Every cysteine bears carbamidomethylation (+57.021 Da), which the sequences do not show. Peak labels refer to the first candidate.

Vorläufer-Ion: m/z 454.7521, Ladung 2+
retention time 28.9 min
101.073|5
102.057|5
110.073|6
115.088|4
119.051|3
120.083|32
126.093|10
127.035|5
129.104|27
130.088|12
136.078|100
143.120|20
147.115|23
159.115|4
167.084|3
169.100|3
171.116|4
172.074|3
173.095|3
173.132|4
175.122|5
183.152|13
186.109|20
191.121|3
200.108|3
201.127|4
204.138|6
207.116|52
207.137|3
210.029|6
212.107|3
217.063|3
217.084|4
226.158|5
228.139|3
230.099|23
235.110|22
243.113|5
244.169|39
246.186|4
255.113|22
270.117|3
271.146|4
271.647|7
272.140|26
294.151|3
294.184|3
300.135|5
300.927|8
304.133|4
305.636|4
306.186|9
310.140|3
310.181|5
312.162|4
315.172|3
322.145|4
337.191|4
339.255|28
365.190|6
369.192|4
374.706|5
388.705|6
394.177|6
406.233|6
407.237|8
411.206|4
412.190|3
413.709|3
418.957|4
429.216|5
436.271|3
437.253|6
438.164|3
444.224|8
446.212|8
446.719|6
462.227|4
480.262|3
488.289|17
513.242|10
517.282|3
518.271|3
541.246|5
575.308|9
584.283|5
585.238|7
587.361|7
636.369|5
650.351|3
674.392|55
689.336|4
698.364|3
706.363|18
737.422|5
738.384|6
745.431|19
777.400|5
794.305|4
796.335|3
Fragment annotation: 147.115 -> y1, 246.186 -> y2, 488.289 -> y5, 587.361 -> y6, 294.184 -> y6++, 674.392 -> y7, 745.431 -> y8, 235.110 -> b2, 322.145 -> b3, 129.104 -> y1-H2O, 130.088 -> y1-NH3, 304.133 -> b3-H2O, 207.116 -> a2, 294.151 -> a3, 243.113 -> internal GNA, 271.146 -> internal VGN, 315.172 -> internal ASVG, 136.078 -> Y immonium
Putative peptide: YASVGNAVK
Match confidence: very high, 99%
Elemental formula: C40H65N11O13; Mass error: +14.6 ppm; Explained intensity: 39%; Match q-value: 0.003; Protein: glutaminase (pdxT, A0A1D2L149); Protein positions: 135-143; Taxon: Brochothrix thermosphacta; Specificity: one end was not made by the enzyme; Stretches of unproven order: G5-A7

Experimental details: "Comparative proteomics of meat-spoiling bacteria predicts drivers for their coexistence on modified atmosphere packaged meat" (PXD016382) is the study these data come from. Sample conditions: material: bacterial cells; medium: meat simulation medium; time: exponential growth phase. The sample was digested using trypsin. The peptide ions were fragmented by HCD; the mass spectrometer was Q Exactive HF-X.